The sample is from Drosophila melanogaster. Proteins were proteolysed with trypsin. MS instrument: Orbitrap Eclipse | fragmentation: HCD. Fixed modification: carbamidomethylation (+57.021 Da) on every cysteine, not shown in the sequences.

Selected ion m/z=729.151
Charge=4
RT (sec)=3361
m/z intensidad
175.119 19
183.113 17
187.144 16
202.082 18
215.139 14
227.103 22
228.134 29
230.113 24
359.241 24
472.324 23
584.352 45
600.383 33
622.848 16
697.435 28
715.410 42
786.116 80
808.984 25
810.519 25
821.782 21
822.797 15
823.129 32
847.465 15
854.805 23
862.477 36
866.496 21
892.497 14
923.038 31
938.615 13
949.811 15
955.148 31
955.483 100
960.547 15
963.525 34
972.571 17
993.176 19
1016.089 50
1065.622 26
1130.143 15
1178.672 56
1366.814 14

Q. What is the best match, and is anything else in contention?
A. INSDQPEVSVLDHITQQAKILPQIAR
Confidence: 99%

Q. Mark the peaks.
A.
- 175.119: y1
- 187.144: IT-CO internal
- 202.082: NS internal
- 215.139: IT internal
- 227.103: PE internal
- 228.134: b2
- 230.113: TQ internal
- 359.241: y3
- 584.352: y5
- 697.435: y6
- 786.116: y21 3+
- 808.984: y14 2+
- 810.519: y7
- 866.496: y15 2+
- 923.038: y16 2+
- 938.615: y8
- 972.571: y17 2+
- 1016.089: y18 2+
- 1065.622: y19 2+
- 1130.143: y20 2+
- 1178.672: y21 2+
- 1366.814: y12

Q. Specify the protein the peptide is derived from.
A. Acyl-coenzyme A oxidase (Dmel\CG4586, Q9W3U0), residues 330 to 355.

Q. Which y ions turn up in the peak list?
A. y1, y3, y5, y6, y7, y8, y12, y14, y15, y16, y17, y18, y19, y20 and y21.

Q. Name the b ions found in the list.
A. b2.

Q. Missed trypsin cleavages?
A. Missed cleavage count: 1; located after K19.